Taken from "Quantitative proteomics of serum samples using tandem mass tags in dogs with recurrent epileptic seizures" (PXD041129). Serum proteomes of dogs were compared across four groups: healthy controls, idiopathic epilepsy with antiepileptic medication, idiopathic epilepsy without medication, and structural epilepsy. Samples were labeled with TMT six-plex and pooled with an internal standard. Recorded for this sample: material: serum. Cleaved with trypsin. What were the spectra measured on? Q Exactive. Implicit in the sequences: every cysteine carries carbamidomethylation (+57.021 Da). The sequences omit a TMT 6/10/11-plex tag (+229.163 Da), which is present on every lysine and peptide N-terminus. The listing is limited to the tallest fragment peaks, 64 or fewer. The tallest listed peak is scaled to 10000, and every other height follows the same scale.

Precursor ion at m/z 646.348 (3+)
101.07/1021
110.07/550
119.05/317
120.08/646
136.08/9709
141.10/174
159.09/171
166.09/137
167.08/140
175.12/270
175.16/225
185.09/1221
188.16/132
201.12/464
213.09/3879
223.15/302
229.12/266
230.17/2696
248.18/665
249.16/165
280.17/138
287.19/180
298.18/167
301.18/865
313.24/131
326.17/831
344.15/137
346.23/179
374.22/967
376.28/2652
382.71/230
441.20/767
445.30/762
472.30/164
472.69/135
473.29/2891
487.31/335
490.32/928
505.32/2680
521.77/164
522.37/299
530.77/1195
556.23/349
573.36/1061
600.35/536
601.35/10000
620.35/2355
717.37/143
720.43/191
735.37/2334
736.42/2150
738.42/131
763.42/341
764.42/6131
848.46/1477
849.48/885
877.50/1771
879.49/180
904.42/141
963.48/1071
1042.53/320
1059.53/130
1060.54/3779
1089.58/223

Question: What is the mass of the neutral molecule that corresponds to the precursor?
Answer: 1936.022 Da, found by subtracting 1.00728 from the m/z and multiplying the difference by 3.

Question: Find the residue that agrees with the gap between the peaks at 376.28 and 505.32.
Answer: The residue matching the gap of 129.04 is glutamate (E), residue mass 129.04.

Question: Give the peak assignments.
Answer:
601.35	b4
136.08	imm(Y)
764.42	b5
213.09	internal PD
1060.54	y7
473.29	b3
230.17	tag ion
505.32	y2
376.28	y1
620.35	y3
735.37	y4
736.42	a5
877.50	b6
848.46	y5
185.09	internal PD-CO
530.77	y7++
963.48	y6
573.36	a4
101.07	imm(Q)
374.22	b2
326.17	internal LPD
441.20	internal PDLD
445.30	a3
201.12	internal DL-CO
556.23	internal PDLDD
487.31	y2-H2O
1042.53	y7-H2O
229.12	internal DL
1089.58	b8
287.19	b1
346.23	a2
521.77	y7-H2O++
717.37	y4-H2O
344.15	internal DLD

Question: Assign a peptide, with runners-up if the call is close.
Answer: GSVQYLPDLDDEK - 0.99

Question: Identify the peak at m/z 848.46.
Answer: mz=848.46; ion=y5; description=the last 5 residues (LDDEK), charge 1+

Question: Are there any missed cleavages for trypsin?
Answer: The peptide contains none.